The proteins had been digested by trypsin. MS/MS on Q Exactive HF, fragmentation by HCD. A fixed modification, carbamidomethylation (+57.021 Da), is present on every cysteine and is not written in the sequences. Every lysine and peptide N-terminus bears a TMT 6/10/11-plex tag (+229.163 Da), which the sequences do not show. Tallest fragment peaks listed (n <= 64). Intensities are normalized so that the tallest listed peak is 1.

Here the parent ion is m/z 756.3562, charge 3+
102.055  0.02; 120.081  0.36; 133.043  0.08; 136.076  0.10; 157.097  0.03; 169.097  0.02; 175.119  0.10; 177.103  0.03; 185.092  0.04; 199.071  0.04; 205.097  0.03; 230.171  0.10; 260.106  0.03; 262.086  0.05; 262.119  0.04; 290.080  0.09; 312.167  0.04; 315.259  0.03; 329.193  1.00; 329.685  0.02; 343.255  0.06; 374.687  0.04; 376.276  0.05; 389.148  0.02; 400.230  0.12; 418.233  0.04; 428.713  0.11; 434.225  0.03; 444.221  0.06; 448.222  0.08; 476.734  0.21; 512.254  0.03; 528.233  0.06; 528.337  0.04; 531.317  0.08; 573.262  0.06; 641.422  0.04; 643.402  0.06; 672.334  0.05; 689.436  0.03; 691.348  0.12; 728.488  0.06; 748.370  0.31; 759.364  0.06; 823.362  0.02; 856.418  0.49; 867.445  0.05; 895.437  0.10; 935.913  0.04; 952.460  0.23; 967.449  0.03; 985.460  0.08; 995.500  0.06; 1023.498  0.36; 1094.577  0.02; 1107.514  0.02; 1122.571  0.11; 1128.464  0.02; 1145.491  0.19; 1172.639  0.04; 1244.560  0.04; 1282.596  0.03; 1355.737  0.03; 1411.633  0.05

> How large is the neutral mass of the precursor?
Applying (m/z − 1.00728) × 3 yields 2266.047 Da.

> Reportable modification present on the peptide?
Nope.

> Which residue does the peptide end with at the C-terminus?
Arginine (R)

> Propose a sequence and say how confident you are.
GMLCGFGAVCEPSVEDPGR [0.99]

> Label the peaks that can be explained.
immonium E 102.055; immonium F 120.081; immonium C(cam) 133.043; int PS-28 157.097; y1 175.119; int GF-28 177.103; int PS 185.092; int GF 205.097; whole tag 230.171; int VC 260.106; int CE-28 262.086; int GFG 262.119; int CE 290.080; y3-17 312.167; y3 329.193; int VCE 389.148; b2 418.233; y8^2 428.713; y4 444.221; int PSVED 528.233; b3 531.317; y5 573.262; y6 672.334; b4 691.348; b5 748.370; y7 759.364; y8 856.418; a6 867.445; b6 895.437; b7 952.460; y9-18 967.449; y9 985.460; a8 995.500; b8 1023.498; a9 1094.577; b9 1122.571; y10-17 1128.464; y10 1145.491; y11 1244.560; b10 1282.596; b11 1411.633
Probably mixed in: AVQLYQQTANVFENEER/3 at m/z 756.72, with b3 528.337; b4 641.422; y6 823.362; y9 1107.514